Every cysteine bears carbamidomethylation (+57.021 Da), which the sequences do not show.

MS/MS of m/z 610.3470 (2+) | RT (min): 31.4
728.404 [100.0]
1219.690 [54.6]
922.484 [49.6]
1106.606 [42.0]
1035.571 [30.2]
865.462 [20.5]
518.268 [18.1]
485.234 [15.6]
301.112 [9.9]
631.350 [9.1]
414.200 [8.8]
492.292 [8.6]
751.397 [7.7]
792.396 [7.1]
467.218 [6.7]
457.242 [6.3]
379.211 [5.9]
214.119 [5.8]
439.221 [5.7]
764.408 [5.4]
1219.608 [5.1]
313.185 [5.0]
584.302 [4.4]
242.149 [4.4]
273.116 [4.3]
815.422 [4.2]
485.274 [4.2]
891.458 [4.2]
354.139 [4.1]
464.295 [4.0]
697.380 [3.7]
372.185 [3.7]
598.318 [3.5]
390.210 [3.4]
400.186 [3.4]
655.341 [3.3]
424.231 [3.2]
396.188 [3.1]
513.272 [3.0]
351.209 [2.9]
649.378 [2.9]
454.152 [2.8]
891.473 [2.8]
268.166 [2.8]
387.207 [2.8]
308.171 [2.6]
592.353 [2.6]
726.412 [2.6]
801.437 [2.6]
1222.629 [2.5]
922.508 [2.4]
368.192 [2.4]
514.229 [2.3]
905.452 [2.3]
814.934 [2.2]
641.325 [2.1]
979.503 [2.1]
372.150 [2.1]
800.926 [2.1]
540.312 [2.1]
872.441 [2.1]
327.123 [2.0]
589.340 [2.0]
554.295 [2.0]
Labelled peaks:
242.149  internal AIG
268.166  internal PIG
308.171  internal IGH
379.211  internal AIGH
390.210  y4
424.231  y9-H2O 2+
464.295  a5
492.292  b5
518.268  y6
589.340  b6
631.350  y7
728.404  y8
865.462  y9
905.452  y10-NH3
922.484  y10
1035.571  y11
1106.606  y12
1219.690  precursor
Peptide call: IAIGHPIGASGAR [probable, 85%]; alternatively IALGHPLGASGAR [unlikely, 10%]
Modified residues: none
Calculated monoisotopic mass: 1218.6833 Da
Error: -3.2 ppm
Intensity explained: 66%
Bond coverage: 8 of 12
Residues the ladder does not order: G8-A9, S10-R13

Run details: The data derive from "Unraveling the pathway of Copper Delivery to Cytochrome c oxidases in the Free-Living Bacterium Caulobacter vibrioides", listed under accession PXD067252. Sample organism: Caulobacter vibrioides NA1000. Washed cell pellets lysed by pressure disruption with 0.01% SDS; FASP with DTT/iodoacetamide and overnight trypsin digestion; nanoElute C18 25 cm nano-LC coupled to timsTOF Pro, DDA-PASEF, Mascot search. Sample details: strain: NA1000; material: whole cells. The digest was prepared with trypsin. The measurements were made on timsTOF Pro.